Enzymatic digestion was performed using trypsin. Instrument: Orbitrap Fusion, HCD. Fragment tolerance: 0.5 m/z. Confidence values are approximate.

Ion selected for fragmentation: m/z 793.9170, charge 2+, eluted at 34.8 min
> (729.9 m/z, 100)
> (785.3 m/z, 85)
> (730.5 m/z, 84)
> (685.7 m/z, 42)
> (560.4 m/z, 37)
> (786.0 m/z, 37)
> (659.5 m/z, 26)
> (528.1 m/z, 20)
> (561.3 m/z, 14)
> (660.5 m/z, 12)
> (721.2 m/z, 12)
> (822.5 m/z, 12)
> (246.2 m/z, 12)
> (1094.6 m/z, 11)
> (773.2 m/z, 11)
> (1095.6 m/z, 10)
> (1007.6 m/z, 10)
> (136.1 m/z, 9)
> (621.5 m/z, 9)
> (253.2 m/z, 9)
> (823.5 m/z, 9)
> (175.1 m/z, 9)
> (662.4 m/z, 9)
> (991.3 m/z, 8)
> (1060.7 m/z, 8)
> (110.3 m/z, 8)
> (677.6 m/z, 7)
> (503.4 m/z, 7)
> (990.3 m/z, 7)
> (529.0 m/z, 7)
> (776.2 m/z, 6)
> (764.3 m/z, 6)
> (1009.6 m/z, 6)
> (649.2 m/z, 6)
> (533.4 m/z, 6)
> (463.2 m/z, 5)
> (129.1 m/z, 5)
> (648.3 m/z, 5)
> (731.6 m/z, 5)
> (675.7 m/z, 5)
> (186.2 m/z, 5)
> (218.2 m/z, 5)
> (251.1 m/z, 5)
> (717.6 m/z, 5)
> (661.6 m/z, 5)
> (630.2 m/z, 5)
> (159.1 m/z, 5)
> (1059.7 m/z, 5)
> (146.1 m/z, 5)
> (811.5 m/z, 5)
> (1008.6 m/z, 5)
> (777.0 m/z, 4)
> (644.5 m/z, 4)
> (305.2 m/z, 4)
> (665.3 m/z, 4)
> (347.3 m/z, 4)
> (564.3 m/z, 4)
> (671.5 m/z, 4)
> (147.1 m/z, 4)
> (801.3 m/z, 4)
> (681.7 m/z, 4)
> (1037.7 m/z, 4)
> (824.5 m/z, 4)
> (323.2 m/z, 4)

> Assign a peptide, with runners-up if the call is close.
LREELRQEWEAK
Chance of being right: 98%
Could also be: nothing close

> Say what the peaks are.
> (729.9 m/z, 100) unassigned
> (785.3 m/z, 85) p-H2O^2
> (730.5 m/z, 84) unassigned
> (685.7 m/z, 42) b10^2
> (560.4 m/z, 37) unassigned
> (786.0 m/z, 37) unassigned
> (659.5 m/z, 26) y10^2
> (528.1 m/z, 20) b4 or b8^2
> (561.3 m/z, 14) unassigned
> (660.5 m/z, 12) unassigned
> (721.2 m/z, 12) b11^2
> (822.5 m/z, 12) unassigned
> (246.2 m/z, 12) unassigned
> (1094.6 m/z, 11) unassigned
> (773.2 m/z, 11) unassigned
> (1095.6 m/z, 10) unassigned
> (1007.6 m/z, 10) unassigned
> (136.1 m/z, 9) unassigned
> (621.5 m/z, 9) unassigned
> (253.2 m/z, 9) b2-NH3
> (823.5 m/z, 9) unassigned
> (175.1 m/z, 9) unassigned
> (662.4 m/z, 9) y5
> (991.3 m/z, 8) unassigned
> (1060.7 m/z, 8) unassigned
> (110.3 m/z, 8) unassigned
> (677.6 m/z, 7) unassigned
> (503.4 m/z, 7) unassigned
> (990.3 m/z, 7) unassigned
> (529.0 m/z, 7) unassigned
> (776.2 m/z, 6) unassigned
> (764.3 m/z, 6) unassigned
> (1009.6 m/z, 6) unassigned
> (649.2 m/z, 6) unassigned
> (533.4 m/z, 6) y4
> (463.2 m/z, 5) unassigned
> (129.1 m/z, 5) y1-H2O
> (648.3 m/z, 5) unassigned
> (731.6 m/z, 5) unassigned
> (675.7 m/z, 5) unassigned
> (186.2 m/z, 5) unassigned
> (218.2 m/z, 5) y2
> (251.1 m/z, 5) unassigned
> (717.6 m/z, 5) unassigned
> (661.6 m/z, 5) unassigned
> (630.2 m/z, 5) unassigned
> (159.1 m/z, 5) imm. W
> (1059.7 m/z, 5) y8
> (146.1 m/z, 5) unassigned
> (811.5 m/z, 5) unassigned
> (1008.6 m/z, 5) unassigned
> (777.0 m/z, 4) unassigned
> (644.5 m/z, 4) unassigned
> (305.2 m/z, 4) unassigned
> (665.3 m/z, 4) unassigned
> (347.3 m/z, 4) y3
> (564.3 m/z, 4) unassigned
> (671.5 m/z, 4) unassigned
> (147.1 m/z, 4) unassigned
> (801.3 m/z, 4) unassigned
> (681.7 m/z, 4) unassigned
> (1037.7 m/z, 4) unassigned
> (824.5 m/z, 4) unassigned
> (323.2 m/z, 4) unassigned

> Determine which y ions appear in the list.
y2, y3, y4, y5, y8 and y10.

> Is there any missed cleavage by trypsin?
The number of missed sites is 2: after R2 and R6.

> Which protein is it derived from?
Protein FAM50A (FAM50A, Q14320), residues 179 to 190.

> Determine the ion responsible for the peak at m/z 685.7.
The ion observed at m/z 685.7 is b10^2. It represents the first 10 residues (LREELRQEWE), charge 2+.